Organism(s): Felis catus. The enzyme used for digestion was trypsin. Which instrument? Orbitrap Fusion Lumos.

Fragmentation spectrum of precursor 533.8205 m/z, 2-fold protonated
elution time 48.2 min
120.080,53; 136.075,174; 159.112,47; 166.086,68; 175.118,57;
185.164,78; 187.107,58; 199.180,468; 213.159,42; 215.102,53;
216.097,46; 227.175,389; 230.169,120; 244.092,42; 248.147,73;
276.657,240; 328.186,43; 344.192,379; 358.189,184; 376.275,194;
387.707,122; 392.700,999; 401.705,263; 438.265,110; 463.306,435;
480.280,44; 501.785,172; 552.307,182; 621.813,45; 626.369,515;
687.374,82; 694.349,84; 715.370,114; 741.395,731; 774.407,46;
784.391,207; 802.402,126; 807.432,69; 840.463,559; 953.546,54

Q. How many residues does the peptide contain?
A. Its length is 7 residues.

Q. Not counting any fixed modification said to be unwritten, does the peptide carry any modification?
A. Yes - a TMT 6/10/11-plex tag on K7.

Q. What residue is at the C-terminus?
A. K = lysine.

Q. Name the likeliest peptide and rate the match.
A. ILVDYSK[+229.1629]
Est. probability: 0.99
Also possible: none

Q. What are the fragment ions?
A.
* 741.40 = y(4)
* 840.46 = y(5)
* 626.37 = y(3)
* 199.18 = a(2)
* 463.31 = y(2)
* 227.18 = b(2)
* 376.28 = y(1)
* 136.08 = immonium Y
* 230.17 = intact tag
* 185.16 = internal-LV-CO
* 187.11 = internal-VD-CO
* 953.55 = y(6)
* 215.10 = internal-VD
* 328.19 = internal-LVD
* 213.16 = internal-LV

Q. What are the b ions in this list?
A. b2.